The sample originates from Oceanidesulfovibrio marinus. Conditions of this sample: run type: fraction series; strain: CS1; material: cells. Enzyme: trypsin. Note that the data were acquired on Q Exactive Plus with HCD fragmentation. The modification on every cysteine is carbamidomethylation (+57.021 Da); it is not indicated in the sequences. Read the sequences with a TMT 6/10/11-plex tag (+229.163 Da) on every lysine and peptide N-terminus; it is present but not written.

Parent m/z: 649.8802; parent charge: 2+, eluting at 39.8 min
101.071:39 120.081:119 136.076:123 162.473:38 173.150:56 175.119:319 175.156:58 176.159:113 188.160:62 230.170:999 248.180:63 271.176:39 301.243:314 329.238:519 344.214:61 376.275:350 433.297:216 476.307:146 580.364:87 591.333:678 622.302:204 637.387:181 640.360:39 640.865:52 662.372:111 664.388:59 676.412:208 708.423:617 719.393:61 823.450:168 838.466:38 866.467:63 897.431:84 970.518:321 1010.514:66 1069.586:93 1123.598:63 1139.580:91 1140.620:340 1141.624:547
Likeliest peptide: VFDAGFGK
Confidence: very strong
Calculated mass: 1297.7436 Da | Mass error: +1.7 ppm | Matched intensity: 64% | Precursor neutral mass: 1297.746 Da | Stretches of unproven order: none
What each peak is:
101.071 39 ?
120.081 119 F immonium
136.076 123 ?
162.473 38 ?
173.150 56 ?
175.119 319 ?
175.156 58 ?
176.159 113 ?
188.160 62 ?
230.170 999 whole tag
248.180 63 ?
271.176 39 ?
301.243 314 a1
329.238 519 b1
344.214 61 ?
376.275 350 y1
433.297 216 y2
476.307 146 b2
580.364 87 y3
591.333 678 b3
622.302 204 ?
637.387 181 y4
640.360 39 ?
640.865 52 ?
662.372 111 b4
664.388 59 ?
676.412 208 ?
708.423 617 y5
719.393 61 b5
823.450 168 y6
838.466 38 a6
866.467 63 b6
897.431 84 ?
970.518 321 y7
1010.514 66 ?
1069.586 93 ?
1123.598 63 ?
1139.580 91 ?
1140.620 340 ?
1141.624 547 ?
Likely interfering peptide: NYDFQLLR [z=2] - 175.12 = y1, 622.30 = b3, 676.41 = y5, 897.43 = b5, 1010.51 = b6, 1123.60 = b7